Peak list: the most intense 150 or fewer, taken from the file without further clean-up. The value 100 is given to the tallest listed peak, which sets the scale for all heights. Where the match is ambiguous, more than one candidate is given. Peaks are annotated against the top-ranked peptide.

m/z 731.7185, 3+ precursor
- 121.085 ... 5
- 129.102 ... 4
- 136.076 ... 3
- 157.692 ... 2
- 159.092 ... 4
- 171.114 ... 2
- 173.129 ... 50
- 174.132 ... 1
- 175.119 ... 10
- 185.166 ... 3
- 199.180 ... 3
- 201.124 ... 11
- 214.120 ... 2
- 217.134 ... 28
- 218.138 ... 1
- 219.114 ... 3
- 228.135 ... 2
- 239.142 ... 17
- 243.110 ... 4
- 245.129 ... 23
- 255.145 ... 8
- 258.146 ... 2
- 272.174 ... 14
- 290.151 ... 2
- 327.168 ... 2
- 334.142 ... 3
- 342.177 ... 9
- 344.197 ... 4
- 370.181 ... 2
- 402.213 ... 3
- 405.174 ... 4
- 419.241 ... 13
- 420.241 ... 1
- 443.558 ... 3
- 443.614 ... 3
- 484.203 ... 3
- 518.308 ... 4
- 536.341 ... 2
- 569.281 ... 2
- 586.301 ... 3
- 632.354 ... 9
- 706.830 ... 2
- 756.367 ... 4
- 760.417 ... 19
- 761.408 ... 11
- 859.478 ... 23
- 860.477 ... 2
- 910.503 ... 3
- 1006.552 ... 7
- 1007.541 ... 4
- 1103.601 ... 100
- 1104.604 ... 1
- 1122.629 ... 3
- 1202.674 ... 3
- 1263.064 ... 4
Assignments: 171.114: internal GL | 173.129: a2+ | 174.132: a2+ isotope | 175.119: y1+ | 201.124: b2+ | 214.120: internal NV | 217.134: internal PF-CO | 218.138: internal PF-CO isotope | 219.114: internal AF | 228.135: internal VQ | 243.110: internal QN | 245.129: internal PF | 255.145: y2-NH3+ | 258.146: internal ISG | 272.174: y2+ | 290.151: internal AFA | 327.168: b4-H2O+ | 334.142: internal DAF | 342.177: internal VQN | 344.197: internal VPF | 402.213: y3-NH3+ | 419.241: y3+ | 420.241: y3+ isotope | 518.308: y4+ | 586.301: internal PFVQN | 632.354: y5+ | 760.417: y6+ | 859.478: y7+ | 860.477: y7+ isotope | 1006.552: y8+ | 1103.601: y9+ | 1104.604: y9+ isotope | 1202.674: y10+
Hits: {"SISGLEDAFAVPFVQNVFPR": "99%"}
Molecular formula: C102H153N25O29; Calculated monoisotopic mass: 2192.1266 Da; Precursor error: +3.2 ppm; Bond coverage: 11 of 19; Observed mass: 2192.134 Da; Residues whose order the peaks leave open: S1-I2, S3-A10

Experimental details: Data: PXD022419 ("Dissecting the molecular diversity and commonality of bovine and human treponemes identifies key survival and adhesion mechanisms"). Conditions of this sample: material: cell pellet. Proteins were cut into peptides with trypsin. Instrument for these spectra: Q Exactive.